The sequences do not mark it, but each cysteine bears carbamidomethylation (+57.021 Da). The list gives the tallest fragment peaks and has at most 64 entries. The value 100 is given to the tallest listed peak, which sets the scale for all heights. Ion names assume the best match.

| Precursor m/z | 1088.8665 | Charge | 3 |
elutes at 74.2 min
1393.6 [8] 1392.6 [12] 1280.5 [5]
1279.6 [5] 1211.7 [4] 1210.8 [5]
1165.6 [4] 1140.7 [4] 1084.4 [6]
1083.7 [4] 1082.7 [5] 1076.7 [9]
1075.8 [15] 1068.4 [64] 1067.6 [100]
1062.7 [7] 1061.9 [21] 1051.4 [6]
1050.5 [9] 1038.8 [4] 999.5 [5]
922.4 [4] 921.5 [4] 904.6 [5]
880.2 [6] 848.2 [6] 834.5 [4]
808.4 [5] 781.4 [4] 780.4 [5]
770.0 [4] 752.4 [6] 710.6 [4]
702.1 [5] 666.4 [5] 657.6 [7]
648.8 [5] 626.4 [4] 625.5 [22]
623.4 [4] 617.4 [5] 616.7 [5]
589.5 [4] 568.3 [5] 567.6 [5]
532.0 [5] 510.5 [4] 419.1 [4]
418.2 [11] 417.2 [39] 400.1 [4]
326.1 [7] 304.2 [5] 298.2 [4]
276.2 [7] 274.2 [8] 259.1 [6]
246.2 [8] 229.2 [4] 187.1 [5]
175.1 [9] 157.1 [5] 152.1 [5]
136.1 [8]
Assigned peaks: 175.1 = y1, 246.2 = y2, 417.2 = y4, 808.4 = y7, 921.5 = y8, 1050.5 = y9, 1165.6 = y10, 1279.6 = y11, 1392.6 = y12, 304.2 = b2, 780.4 = b6, 157.1 = y1-H2O, 276.2 = a2, 623.4 = a5, 752.4 = a6, 136.1 = imm Y, 418.2 = y4 M+1, 1051.4 = y9 M+1, 1393.6 = y12 M+1
Plausible peptides: {"RFPLHEM(ox)RDDVAFQIINDELYLDGNAR at M+1": "60%", "RFPLHEM(ox)RDDVAFQIIN(deam)DELYLDGNAR": "15%", "RFPLHEM(ox)RDDVAFQ(deam)IINDELYLDGNAR": "10%", "anything else": "15%"}
Precursor neutral mass: 3263.578 Da (M+1 peak)

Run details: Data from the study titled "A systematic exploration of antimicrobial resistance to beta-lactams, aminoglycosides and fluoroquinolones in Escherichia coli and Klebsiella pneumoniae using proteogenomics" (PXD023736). Biological source: Escherichia coli. The sample: material: cell pellet; medium: Mueller-Hinton II broth; time: overnight culture. Digestion was done with trypsin. Mass spectrometer Orbitrap Fusion Lumos, fragmentation HCD. Fragment tolerance: 0.5 m/z.